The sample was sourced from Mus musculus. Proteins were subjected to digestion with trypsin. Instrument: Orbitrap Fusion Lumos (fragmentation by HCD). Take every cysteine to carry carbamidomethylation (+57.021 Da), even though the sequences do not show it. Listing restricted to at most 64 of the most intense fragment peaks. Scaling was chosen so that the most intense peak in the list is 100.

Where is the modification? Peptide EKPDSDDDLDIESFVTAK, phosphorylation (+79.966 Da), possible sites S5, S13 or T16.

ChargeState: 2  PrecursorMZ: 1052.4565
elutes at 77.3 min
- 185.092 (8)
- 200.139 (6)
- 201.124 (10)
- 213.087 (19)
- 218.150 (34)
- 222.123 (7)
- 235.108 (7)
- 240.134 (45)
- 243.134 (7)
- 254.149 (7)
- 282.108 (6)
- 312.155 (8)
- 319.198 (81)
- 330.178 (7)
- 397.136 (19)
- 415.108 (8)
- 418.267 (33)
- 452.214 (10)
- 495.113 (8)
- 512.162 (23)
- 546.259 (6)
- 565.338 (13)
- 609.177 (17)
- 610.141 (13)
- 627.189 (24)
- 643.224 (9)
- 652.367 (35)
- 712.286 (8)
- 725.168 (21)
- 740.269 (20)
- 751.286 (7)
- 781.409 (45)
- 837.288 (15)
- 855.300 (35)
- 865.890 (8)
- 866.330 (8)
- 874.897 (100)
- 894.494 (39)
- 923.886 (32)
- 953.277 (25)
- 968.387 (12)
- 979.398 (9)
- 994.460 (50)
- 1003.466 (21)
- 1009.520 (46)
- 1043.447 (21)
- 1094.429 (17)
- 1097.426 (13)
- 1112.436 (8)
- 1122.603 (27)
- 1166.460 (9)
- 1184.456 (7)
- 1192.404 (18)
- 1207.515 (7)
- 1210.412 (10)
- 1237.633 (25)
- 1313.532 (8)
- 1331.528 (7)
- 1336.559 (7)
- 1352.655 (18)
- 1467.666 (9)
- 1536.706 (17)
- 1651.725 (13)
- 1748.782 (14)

Site: S5. Peptide: EKPDS[Phospho]DDDLDIESFVTAK. Supporting ion data: y7+ at 781.409, y8+ at 894.494 and y9+ at 1009.520. Fit: S5, not S13. The fragment evidence, y3+ at 319.198, y7+ at 781.409 and y9+ at 1009.520, agrees with S5 but not with T16.

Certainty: 0.99
Labelled peaks: y2+ = 218.150; y3+ = 319.198; y4+ = 418.267; y5+ = 565.338; y6+ = 652.367; y7+ = 781.409; y8+ = 894.494; y9+ = 1009.520; y10+ = 1122.603; y11+ = 1237.633; y12+ = 1352.655; y16++ = 923.886; b10+ = 1210.412; b17++ = 979.398; y2-H2O+ = 200.139; y2-NH3+ = 201.124; y14-H3PO4+ = 1536.706; y15-H3PO4+ = 1651.725; y16-H3PO4+ = 1748.782; y16-H3PO4++ = 874.897; b2-H2O+ = 240.134; b4-H2O+ = 452.214; b10-H3PO4+ = 1112.436; b10-H2O+ = 1192.404; p-H3PO4++ = 1003.466; p-H2O++ = 1043.447; int PD-CO = 185.092; int PD = 213.087; int SF = 235.108; int IE = 243.134; int PDS[Phospho]D = 495.113; int PDS[Phospho]DD = 610.141; int PDS[Phospho]DDD = 725.168